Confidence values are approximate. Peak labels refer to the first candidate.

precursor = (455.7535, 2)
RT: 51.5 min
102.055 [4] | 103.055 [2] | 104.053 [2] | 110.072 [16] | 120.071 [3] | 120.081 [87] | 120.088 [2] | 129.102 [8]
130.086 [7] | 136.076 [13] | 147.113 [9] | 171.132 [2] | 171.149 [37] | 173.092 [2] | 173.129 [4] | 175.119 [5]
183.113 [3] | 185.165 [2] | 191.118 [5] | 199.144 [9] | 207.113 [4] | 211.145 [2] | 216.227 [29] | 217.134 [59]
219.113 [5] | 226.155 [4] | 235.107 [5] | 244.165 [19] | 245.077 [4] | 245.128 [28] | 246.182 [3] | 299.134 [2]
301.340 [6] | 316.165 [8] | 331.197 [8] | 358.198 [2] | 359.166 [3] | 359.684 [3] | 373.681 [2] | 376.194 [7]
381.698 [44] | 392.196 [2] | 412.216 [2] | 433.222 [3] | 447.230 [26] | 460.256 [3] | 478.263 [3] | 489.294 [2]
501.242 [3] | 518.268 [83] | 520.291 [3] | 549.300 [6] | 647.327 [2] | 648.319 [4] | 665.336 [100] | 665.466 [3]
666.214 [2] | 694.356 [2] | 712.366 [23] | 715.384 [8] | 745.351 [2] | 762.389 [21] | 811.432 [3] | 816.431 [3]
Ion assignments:
immonium F 120.081
y1-H2O 129.102
y1-NH3 130.086
immonium Y 136.076
y1 147.113
a2 171.149
b2 199.144
y2-H2O 226.155
y2 244.165
y3 331.197
y4-H2O 460.256
y4 478.263
y5 549.300
y6-H2O 694.356
y6 712.366
y7 811.432
Call: VVYAFSPK, probability 0.99
Modified residues: none | Share of listed intensity explained: 31% | Cleavages seen: 7 of 7 | Measured neutral mass: 909.492 Da
Probably co-isolated: FPFAANSR [z=2] - y1 175.119, b2 245.128, y3 376.194, b3 392.196, y4 447.230, y5 518.268, y6 665.336, y7 762.389

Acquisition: Organism of origin: Mus musculus. Brain regions lysed in SDS; MED FASP digestion with LysC then trypsin without cysteine alkylation; LC-MS/MS on Q Exactive HF; MaxQuant analysis with total protein approach quantification. The protease here was trypsin. The peptide ions were fragmented by HCD; the mass spectrometer was Q Exactive HF.